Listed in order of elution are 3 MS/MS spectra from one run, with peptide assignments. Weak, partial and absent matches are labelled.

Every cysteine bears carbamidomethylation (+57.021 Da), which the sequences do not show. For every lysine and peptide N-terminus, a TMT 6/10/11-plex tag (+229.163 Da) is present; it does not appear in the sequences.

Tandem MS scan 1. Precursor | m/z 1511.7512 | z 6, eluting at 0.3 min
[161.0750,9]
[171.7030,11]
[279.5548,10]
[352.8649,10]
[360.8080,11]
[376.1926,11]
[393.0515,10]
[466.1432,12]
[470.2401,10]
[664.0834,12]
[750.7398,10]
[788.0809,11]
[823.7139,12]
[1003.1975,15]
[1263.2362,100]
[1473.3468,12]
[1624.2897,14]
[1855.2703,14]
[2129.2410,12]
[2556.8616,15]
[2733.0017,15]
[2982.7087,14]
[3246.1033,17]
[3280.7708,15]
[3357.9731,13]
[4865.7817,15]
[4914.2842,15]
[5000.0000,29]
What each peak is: nothing assigned
Possible sequences: unidentified

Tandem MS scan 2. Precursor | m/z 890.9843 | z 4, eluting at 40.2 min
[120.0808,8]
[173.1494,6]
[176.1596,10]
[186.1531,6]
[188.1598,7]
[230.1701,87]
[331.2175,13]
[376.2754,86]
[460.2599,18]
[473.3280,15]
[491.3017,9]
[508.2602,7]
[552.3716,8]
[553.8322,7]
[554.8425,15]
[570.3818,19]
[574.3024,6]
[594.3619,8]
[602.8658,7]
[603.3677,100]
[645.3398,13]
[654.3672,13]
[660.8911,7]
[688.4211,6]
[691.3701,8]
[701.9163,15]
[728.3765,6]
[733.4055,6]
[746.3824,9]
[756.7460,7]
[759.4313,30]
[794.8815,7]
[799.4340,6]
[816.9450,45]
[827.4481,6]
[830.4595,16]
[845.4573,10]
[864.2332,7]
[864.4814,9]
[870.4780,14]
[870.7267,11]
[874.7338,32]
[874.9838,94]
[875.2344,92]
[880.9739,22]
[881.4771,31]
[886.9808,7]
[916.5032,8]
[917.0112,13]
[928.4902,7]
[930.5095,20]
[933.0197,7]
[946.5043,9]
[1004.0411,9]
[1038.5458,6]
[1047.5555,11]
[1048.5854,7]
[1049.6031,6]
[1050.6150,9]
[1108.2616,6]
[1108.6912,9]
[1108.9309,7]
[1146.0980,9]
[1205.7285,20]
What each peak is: nothing assigned
Possible sequences: no confident match

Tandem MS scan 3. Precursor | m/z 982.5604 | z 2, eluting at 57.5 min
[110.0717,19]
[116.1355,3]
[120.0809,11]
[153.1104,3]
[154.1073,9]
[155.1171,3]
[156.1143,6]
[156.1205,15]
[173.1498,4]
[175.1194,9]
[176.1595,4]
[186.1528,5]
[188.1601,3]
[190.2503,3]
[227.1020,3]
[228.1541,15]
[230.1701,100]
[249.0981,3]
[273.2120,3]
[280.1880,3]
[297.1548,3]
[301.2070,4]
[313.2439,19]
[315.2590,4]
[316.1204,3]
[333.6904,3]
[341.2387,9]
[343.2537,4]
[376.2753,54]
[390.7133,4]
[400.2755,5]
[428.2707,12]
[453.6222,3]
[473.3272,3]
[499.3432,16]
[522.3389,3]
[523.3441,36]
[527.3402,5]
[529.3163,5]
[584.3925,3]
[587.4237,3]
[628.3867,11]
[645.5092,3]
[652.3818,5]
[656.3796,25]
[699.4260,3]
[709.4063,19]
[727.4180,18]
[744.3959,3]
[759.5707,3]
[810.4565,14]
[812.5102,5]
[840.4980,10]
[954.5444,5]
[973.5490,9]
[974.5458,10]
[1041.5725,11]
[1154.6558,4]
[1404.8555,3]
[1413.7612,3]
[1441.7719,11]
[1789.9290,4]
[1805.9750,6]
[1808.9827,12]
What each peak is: nothing assigned
Possible sequences: no confident match

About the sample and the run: Sampled organism(s): Mus musculus. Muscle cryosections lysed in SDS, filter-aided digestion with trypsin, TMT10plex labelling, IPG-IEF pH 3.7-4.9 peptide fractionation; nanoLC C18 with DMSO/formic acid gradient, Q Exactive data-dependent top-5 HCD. enzyme=trypsin. The fragmentation method was HCD, and the measurements were made on Q Exactive.